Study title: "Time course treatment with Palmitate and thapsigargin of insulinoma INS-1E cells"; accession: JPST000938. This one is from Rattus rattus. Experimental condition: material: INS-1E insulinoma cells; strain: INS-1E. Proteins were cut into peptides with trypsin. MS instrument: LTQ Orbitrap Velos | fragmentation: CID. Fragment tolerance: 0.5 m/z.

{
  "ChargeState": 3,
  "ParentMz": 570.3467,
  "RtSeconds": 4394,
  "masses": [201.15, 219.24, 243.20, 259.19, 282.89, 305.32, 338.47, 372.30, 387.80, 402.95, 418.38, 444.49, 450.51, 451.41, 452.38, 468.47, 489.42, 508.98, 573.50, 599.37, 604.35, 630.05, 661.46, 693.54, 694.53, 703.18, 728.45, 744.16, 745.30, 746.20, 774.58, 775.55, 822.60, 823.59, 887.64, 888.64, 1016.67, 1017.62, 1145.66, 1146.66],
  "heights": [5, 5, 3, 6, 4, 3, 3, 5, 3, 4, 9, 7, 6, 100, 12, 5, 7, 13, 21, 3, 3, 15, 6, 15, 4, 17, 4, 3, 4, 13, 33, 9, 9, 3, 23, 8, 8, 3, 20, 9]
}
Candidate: (+304.21)-LAN(+0.98)GLLEELK(+304.21)
Estimated confidence: almost certain, 98%
PTMs: an iTRAQ 8-plex tag on the N-terminus, deamidation on N3 and an iTRAQ 8-plex tag on K10; Theoretical neutral mass: 1708.0232 Da; Precursor mass error: -2.9 ppm; Backbone bonds with an ion: 9 of 9
Peak annotations: y1 = 451.41, y2++ = 282.89, y3 = 693.54, y4 = 822.60, y5++ = 468.47, b1 = 418.38, b2 = 489.42, b3 = 604.35, b4 = 661.46, b5 = 774.58, b5++ = 387.80, b6 = 887.64, b6++ = 444.49, b7 = 1016.67, b7++ = 508.98, b8 = 1145.66, b8++ = 573.50, b9++ = 630.05, y1 M+1 = 452.38, y3 M+1 = 694.53, b5 M+1 = 775.55, y4 M+1 = 823.59, b6 M+1 = 888.64, b7 M+1 = 1017.62, b8 M+1 = 1146.66